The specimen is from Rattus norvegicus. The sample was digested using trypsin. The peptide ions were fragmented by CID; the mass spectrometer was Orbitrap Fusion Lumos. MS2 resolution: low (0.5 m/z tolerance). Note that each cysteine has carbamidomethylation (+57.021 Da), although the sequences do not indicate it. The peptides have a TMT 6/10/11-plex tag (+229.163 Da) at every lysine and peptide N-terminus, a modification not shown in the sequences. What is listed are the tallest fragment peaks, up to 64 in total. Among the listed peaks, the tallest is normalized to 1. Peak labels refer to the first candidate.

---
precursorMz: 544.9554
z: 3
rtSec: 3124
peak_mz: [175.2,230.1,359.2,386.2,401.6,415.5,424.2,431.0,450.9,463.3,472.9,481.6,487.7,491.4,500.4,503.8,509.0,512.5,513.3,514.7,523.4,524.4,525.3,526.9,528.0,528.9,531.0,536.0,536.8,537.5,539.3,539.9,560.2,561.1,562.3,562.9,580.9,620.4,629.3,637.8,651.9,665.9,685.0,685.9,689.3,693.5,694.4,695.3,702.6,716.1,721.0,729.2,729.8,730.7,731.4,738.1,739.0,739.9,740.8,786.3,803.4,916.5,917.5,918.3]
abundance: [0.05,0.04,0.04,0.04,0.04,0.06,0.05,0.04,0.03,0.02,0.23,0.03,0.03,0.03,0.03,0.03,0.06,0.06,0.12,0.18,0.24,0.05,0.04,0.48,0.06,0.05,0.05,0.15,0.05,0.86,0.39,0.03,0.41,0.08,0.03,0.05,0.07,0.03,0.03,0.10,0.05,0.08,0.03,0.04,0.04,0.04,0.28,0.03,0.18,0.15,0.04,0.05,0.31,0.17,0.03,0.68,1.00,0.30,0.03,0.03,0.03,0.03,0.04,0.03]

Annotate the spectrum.
| m/z | ion |
|---|---|
| 175.2 | y1 |
| 359.2 | b1 |
| 463.3 | y4 |
| 472.9 | b4++ |
| 537.5 | b5++ |
| 539.3 | prec-H2O+++ |
| 560.2 | y5 |
| 561.1 | y5 isotope |
| 580.9 | y8++ |
| 637.8 | y9++ |
| 665.9 | b7++ |
| 689.3 | y6 |
| 694.4 | b8++ |
| 729.8 | b9++ |
| 803.4 | y7 |

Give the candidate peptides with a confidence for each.
ENKNEPCGAR
Confidence: very high, 99%

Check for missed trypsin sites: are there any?
1 (after K3).

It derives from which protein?
Integrin alpha-1 (Itga1, P18614), residues 560 to 569.